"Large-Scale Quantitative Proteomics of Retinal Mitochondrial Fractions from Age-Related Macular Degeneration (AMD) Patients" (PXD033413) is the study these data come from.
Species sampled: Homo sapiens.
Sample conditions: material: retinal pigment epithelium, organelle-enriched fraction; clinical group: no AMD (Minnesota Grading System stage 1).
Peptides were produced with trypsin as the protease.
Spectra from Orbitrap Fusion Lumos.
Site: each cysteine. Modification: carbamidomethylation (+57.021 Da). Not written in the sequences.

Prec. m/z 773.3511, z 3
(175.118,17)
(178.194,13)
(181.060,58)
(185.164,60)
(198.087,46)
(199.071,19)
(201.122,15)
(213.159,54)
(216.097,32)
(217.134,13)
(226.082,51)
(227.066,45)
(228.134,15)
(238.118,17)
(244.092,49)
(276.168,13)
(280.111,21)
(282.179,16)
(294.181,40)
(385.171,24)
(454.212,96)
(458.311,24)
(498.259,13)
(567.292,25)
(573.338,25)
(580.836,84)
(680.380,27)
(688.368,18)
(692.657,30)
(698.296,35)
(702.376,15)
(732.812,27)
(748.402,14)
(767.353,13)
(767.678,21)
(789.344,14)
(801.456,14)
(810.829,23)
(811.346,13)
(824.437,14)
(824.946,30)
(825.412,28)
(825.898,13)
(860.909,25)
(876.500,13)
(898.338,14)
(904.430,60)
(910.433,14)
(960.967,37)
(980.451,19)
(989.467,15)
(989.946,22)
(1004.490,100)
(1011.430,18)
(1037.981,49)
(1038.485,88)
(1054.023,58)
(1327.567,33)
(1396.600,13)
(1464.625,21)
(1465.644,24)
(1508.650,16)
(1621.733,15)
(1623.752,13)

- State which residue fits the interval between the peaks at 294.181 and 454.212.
  The gap comes to 160.031. The residue that fits is cysteine (C) with carbamidomethylation, residue mass 160.031.

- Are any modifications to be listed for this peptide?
  Nope.

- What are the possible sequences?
  1. QDPGTELLHCENEDLICFK, 0.99

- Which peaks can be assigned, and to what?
  454.212 [y3], 1038.485 [y8], 226.082 [b2-H2O], 244.092 [b2], 1037.981 [y17++], 227.066 [b2-NH3], 294.181 [y2], 1327.567 [y10], 216.097 [a2], 732.812 [y11++], 680.380 [y5], 567.292 [y4], 385.171 [internal PGTE], 810.829 [b14-H2O++], 767.678 [precursor-NH3+++], 1464.625 [y11], 980.451 [y16-H2O++], 989.467 [y16++], 767.353 [precursor-H2O+++], 498.259 [internal PGTEL]

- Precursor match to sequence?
  Computed m/z 773.3524, giving -1.7 ppm error.

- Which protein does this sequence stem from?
  Adenosine 5'-monophosphoramidase HINT3 (HINT3, Q9NQE9), residues 57 to 75.

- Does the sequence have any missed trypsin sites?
  Missed cleavages: none.

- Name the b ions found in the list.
  b2.